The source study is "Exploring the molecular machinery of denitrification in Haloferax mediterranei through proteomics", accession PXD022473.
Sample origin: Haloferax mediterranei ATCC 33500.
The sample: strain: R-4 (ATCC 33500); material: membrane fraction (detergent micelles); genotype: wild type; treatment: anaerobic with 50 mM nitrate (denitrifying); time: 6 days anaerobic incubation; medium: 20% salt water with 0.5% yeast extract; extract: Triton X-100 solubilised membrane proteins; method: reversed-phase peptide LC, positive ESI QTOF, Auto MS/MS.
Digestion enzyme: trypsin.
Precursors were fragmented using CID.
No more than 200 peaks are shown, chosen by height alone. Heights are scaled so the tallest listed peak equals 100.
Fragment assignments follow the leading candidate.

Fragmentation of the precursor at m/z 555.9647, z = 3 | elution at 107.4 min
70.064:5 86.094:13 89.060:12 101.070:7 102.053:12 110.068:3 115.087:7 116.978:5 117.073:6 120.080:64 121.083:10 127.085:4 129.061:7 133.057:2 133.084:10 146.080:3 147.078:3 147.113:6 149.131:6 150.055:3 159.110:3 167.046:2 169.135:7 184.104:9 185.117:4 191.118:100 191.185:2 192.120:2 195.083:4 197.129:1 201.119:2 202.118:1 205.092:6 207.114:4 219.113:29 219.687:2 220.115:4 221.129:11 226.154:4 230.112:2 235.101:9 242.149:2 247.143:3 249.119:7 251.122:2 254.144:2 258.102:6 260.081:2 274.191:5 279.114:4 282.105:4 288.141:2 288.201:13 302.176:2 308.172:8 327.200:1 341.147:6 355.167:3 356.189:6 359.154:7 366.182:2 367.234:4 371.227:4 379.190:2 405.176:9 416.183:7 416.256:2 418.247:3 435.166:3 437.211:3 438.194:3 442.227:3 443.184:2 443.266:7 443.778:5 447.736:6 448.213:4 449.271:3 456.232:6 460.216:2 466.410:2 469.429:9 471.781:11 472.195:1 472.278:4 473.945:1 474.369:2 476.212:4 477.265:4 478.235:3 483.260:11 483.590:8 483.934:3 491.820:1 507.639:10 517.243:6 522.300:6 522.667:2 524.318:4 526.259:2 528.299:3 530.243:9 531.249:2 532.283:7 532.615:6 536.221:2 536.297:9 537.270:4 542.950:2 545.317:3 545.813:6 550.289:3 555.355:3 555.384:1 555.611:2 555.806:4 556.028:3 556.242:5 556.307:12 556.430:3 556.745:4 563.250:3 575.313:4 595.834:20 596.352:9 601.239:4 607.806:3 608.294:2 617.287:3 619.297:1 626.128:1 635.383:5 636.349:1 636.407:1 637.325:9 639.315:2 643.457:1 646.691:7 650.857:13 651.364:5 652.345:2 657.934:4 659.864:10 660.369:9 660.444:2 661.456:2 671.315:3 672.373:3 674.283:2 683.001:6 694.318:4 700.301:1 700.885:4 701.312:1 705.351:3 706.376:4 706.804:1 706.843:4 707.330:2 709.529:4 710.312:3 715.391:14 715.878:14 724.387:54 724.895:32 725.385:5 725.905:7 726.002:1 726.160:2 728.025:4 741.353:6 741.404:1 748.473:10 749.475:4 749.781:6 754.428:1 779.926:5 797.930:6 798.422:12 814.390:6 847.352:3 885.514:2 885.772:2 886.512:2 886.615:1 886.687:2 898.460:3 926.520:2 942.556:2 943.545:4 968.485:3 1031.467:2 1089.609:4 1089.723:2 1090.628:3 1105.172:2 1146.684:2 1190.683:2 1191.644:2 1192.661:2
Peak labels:
y2	288.201
y4	522.300
y5	635.383
y6	748.473
y7	885.514
y7^2	443.266
y8	942.556
y8^2	471.781
y9	1089.609
y9^2	545.317
y10	1190.683
y10^2	595.834
y11^2	659.864
y12^2	724.387
y12^3	483.260
y13^2	797.930
y13^3	532.283
b2	219.113
b4	476.212
y3-NH3	418.247
y9-H2O^2	536.297
y11-H2O^2	650.857
y12-H2O^2	715.391
y12-NH3^2	715.878
a2	191.118
precursor-NH3^3	550.289
internal-QT-CO	202.118
internal-QT	230.112
internal-GHL	308.172
internal-EQT-H2O	341.147
internal-EQT	359.154
internal-FEQ	405.176
L/I immonium	86.094
Q immonium	101.070
E immonium	102.053
H immonium	110.068
F immonium	120.080
F immonium isotope	121.083
a2 isotope	192.120
b2 isotope	220.115
y12^3 isotope	483.590
y13^3 isotope	532.615
y11-H2O^2 isotope	651.364
y11^2 isotope	660.369
y12^2 isotope	724.895
y6 isotope	749.475
Possible identities:
- AFEQTFGHLLSFLR | 99%
Mods: none
Precursor mass error: +2.9 ppm
Cleavages seen: 11 of 13
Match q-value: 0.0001
Observed mass: 1664.872 Da
Residues the ladder does not order: S11-F12, L13-R14